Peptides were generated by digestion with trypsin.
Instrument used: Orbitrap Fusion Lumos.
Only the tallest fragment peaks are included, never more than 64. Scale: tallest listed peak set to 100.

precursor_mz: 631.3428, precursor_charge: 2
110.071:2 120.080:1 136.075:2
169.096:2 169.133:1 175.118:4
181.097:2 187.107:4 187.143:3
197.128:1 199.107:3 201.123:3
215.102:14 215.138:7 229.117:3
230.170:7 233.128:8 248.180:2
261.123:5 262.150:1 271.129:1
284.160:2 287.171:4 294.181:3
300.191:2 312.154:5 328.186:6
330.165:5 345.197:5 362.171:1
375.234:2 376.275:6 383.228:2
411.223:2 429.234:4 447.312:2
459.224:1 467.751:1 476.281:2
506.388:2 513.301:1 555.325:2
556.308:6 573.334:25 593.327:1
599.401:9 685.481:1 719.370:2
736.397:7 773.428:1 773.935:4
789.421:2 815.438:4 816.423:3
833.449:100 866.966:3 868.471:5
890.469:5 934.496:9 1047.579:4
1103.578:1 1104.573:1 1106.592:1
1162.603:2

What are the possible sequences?
VDLTPYPTISR
Match probability: 99%

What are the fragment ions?
136.075 imm(Y)
175.118 y1
181.097 internal TP-H2O
187.107 a2
187.143 internal LT-CO
197.128 internal LT-H2O
199.107 internal TP
201.123 internal IS
215.102 b2
215.138 internal LT
229.117 internal DL
233.128 internal PY-CO
261.123 internal PY
262.150 y2
287.171 y5^2+
300.191 a3
312.154 internal DLT-H2O
328.186 b3
330.165 internal DLT
362.171 internal TPY
375.234 y3
411.223 b4-H2O
429.234 b4
459.224 internal TPYP
467.751 y8^2+
476.281 y4
555.325 y5-H2O
556.308 y5-NH3
573.334 y5
719.370 y6-NH3
736.397 y6
815.438 y7-H2O
816.423 y7-NH3
833.449 y7
934.496 y8
1047.579 y9
1162.603 y10

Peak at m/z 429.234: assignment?
The ion observed at m/z 429.234 is b4. It represents the first 4 residues (VDLT), charge 1+.